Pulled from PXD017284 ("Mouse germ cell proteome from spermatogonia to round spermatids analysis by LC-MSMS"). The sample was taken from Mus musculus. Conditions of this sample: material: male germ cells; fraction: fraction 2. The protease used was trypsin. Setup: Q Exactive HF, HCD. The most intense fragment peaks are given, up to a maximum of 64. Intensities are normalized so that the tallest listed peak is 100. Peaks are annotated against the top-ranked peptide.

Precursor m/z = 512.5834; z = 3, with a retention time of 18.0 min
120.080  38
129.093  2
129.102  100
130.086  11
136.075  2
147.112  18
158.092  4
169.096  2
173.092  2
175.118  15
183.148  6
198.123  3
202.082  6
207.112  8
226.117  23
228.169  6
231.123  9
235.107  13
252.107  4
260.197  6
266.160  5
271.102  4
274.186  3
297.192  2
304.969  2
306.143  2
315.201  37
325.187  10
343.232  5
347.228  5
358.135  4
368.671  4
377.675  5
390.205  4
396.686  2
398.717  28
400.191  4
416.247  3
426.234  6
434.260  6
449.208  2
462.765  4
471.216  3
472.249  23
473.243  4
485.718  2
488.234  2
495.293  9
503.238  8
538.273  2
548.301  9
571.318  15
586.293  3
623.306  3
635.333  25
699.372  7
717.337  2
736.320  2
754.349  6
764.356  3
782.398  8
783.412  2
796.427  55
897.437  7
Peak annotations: y1 at 147.11, y2 at 260.20, y3 at 347.23, y4 at 434.26, y5 at 548.30, y6 at 635.33, y7 at 782.40, y8 at 897.44, b2 at 266.16, b5 at 538.27, b7 at 754.35, b7^2 at 377.68, y1-H2O at 129.10, y1-NH3 at 130.09, y4-H2O at 416.25, b7-H2O^2 at 368.67, b9-H2O^2 at 485.72, Imm-F at 120.08
Top hit: KHNTGTDFSNSSIK [firm]
Chemical formula: C64H102N20O24; Monoisotopic mass: 1534.7376 Da; Backbone bonds with an ion: 10 of 13; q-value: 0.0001; Protein: Deubiquitinating protein VCPIP1 (Vcpip1, Q8CDG3); Residues: 1052-1065; Species: Mus musculus; Neutral mass: 1534.728 Da; Order not fixed by the main ion series: K1-H2, N3-G5